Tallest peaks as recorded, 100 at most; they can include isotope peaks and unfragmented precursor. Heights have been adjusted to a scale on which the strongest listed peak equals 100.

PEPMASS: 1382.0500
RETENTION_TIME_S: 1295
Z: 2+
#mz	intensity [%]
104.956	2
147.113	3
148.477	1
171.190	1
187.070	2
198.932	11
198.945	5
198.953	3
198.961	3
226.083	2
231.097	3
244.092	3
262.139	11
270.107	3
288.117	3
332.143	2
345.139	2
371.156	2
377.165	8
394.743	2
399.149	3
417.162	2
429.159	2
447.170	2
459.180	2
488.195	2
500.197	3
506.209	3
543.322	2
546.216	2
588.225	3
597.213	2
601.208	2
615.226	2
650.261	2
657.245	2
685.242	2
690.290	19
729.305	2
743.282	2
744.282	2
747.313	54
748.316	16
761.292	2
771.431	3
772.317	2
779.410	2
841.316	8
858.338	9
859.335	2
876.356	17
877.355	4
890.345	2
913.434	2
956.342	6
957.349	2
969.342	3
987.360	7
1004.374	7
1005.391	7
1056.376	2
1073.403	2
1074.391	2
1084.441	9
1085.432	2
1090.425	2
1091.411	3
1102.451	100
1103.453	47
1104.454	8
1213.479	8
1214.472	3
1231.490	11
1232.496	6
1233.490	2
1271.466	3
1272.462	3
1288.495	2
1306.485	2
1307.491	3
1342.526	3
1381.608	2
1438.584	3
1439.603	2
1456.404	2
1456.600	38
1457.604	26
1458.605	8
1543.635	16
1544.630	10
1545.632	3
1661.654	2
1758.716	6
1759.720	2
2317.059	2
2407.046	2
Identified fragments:
mz,ion
147.113,y1 +K
262.139,y2 +D
377.165,y3 +D
506.209,y4 +E
690.290,y6 +PS
747.313,y7 +G
876.356,y8 +E
1005.391,y9 +E
1102.451,y10 +P
1231.490,y11 +E
1456.600,y13 +PQ
1543.635,y14 +S
772.317,y14^2
1758.716,y16 +SQ
187.070,b2 +GE
288.117,b3 +T
417.162,b4 +E
761.292,b7 +TDQ
1004.374,b9 +NE
1091.411,b10 +S
1306.485,b12 +QS
488.195,y4-18
729.305,y7-18
858.338,y8-18
1084.441,y10-18
1213.479,y11-18
1342.526,y12-17
1438.584,y13-18
270.107,b3-18
399.149,b4-18
500.197,b5-18
615.226,b6-18
743.282,b7-18
987.360,b9-17
1073.403,b10-18
1074.391,b10-17
1288.495,b12-18
231.097,int. ET
244.092,int. DQ
332.143,int. TET
345.139,int. TDQ
371.156,int. EGPS
429.159,int. PSED
447.170,int. TETD
459.180,int. TDQN
744.282,b7-18 isotope
748.316,y7 isotope
859.335,y8-18 isotope
877.355,y8 isotope
1103.453,y10 isotope
1104.454,y10 2nd isotope
1214.472,y11-18 isotope
1232.496,y11 isotope
1233.490,y11 2nd isotope
1307.491,b12 isotope
1457.604,y13 isotope
1458.605,y13 2nd isotope
1544.630,y14 isotope
1545.632,y14 2nd isotope
1759.720,y16 isotope
Sequence: GETETDQNESQSPQEPEEGPSEDDK with an M+1 precursor
Reliability: 0.90
Formula: C108H164N30O55
Monoisotopic mass: 2761.0958 Da
Cleavages seen: 18 of 24
Protein: Midasin (MDN1, Q9NU22)
Residues: 4926-4950
Protein's organism: Homo sapiens
Order not fixed by the main ion series: G1-E2, T5-Q7, N8-E9, P13-Q14, P20-S21

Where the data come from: Material from Homo sapiens was analysed. The sample: strain: HEK293; material: cells; extract: total proteome; method: SILAC labelling; fraction: 04. The proteins had been digested by trypsin. Peptide fragmentation: HCD.